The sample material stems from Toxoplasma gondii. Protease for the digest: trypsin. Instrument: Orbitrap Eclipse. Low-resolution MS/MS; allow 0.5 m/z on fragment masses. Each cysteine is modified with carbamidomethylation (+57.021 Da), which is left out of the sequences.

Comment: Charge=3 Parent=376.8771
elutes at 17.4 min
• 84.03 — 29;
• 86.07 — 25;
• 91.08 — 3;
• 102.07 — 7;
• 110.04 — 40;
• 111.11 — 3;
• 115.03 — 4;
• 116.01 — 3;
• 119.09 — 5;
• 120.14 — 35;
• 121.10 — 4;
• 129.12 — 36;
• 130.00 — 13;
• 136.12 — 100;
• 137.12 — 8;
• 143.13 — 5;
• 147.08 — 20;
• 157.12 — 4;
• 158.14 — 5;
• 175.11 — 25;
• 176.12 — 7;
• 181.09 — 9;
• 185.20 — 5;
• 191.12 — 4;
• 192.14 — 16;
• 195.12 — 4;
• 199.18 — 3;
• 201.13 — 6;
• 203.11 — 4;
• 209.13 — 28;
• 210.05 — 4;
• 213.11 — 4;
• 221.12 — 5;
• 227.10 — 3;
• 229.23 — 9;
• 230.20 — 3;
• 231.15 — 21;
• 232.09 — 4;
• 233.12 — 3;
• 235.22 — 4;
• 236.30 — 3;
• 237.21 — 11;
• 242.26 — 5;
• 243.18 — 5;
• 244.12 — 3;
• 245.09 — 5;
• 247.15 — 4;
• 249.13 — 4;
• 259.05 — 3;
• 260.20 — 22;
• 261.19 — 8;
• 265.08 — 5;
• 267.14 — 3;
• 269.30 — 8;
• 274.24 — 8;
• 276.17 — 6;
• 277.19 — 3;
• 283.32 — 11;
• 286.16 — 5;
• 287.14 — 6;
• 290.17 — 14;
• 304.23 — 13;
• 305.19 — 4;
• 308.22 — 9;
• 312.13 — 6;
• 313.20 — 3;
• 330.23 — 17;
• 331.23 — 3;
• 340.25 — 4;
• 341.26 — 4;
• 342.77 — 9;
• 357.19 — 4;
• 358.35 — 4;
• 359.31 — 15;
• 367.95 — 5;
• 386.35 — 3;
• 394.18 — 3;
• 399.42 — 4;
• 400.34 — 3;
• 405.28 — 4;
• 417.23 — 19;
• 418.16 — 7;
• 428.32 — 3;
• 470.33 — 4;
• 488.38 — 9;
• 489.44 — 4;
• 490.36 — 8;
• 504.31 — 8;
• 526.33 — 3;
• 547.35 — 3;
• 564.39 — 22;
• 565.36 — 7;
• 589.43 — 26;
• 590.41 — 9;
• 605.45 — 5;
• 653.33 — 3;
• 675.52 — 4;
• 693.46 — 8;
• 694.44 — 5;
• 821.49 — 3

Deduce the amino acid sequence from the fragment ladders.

Precursor (3+) at m/z 376.8771: neutral mass 1127.609 Da.

Stepping through the y ions from the C-terminus, beginning from water plus a proton (19.018):
y1 175.11: +156.09 = R
y2 304.23: +129.12 = E
y3 417.23: +113.00 = L/I
y4 564.39: +147.16 = F
y5 693.46: +129.07 = E
y6 821.49: +128.03 = K/Q
What remains between the final y ion and the whole peptide (MH+)? 307.13 = a gap, perhaps C(+57.02) + F, or C(+57.02) + M(+15.99)

b ions in order from the N-terminus, measured from a proton (1.007):
b2 209.13: +208.12 = a gap, perhaps A + H
b3 308.22: +99.09 = V

Together the steps give <208.12>V(K/Q)EFLER, with each open stretch written as its mass. Read L as L or I.

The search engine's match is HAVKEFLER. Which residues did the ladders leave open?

HA accounts for the 208.12 gap (calc. 208.096).
The peptide's calculated mass is 1127.609 Da.

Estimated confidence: very high, 99%
Fragment ions:
- 175.11: y1
- 304.23: y2
- 417.23: y3
- 564.39: y4
- 693.46: y5
- 821.49: y6
- 209.13: b2
- 308.22: b3
- 283.32: b5²⁺
- 286.16: y2-H2O
- 191.12: b2-H2O
- 290.17: b3-H2O
- 181.09: a2
- 86.07: Imm-L/I
- 110.04: Imm-H
- 120.14: Imm-F
- 418.16: y3 iso1